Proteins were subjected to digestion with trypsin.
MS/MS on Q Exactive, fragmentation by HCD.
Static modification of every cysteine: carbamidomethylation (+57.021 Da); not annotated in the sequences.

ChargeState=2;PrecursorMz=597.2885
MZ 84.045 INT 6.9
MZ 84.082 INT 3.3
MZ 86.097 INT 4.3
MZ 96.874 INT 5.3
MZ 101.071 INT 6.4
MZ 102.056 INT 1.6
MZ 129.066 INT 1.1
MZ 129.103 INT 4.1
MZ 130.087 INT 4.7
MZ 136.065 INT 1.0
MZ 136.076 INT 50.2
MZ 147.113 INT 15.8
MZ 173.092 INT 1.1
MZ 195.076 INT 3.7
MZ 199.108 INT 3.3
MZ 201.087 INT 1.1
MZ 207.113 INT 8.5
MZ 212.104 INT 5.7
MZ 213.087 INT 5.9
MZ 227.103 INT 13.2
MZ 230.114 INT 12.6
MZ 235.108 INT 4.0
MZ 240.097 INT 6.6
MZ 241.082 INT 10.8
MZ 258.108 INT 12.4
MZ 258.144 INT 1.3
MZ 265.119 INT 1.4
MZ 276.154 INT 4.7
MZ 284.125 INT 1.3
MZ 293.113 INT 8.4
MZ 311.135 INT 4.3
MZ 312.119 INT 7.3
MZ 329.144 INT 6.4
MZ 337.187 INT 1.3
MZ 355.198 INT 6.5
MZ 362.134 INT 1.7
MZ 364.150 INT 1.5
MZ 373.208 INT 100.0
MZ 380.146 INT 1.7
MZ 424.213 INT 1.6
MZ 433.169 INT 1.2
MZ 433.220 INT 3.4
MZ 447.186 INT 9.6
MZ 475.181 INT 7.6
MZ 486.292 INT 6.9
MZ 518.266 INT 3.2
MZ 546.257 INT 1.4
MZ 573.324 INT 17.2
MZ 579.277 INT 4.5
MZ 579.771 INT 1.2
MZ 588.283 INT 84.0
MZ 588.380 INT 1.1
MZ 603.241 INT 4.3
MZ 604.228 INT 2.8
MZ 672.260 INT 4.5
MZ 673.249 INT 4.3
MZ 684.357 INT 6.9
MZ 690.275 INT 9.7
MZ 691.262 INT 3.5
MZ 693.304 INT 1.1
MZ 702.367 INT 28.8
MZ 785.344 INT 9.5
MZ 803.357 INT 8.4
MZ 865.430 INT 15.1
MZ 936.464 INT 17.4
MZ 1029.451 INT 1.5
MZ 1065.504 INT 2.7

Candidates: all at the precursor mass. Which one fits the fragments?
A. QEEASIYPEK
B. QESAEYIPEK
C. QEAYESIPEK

C - QEAYESIPEK.

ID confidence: 0.99
Explained peaks:
84.045,Imm-E-H2O
84.082,Imm-K-NH3
86.097,Imm-L/I
101.071,a1
102.056,Imm-E
129.103,y1-H2O
130.087,y1-NH3
136.076,Imm-Y
147.113,y1
173.092,EA-CO internal
199.108,PE-CO internal
201.087,EA internal
207.113,AY-CO internal
227.103,PE internal
230.114,a2
235.108,AY internal
240.097,b2-H2O
241.082,b2-NH3
258.108,b2
258.144,y2-H2O
265.119,YE-CO internal
276.154,y2
293.113,YE internal
311.135,b3-H2O
312.119,b3-NH3
329.144,b3
355.198,y3-H2O
362.134,YES-H2O internal
364.150,EAY internal
373.208,y3
380.146,YES internal
424.213,y7-H2O^2
433.220,y7^2
475.181,b4-NH3
486.292,y4
573.324,y5
588.283,parent-H2O^2
603.241,b5-H2O
604.228,b5-NH3
684.357,y6-H2O
690.275,b6-H2O
691.262,b6-NH3
702.367,y6
803.357,b7-H2O
865.430,y7
936.464,y8
1029.451,b9-H2O
1065.504,y9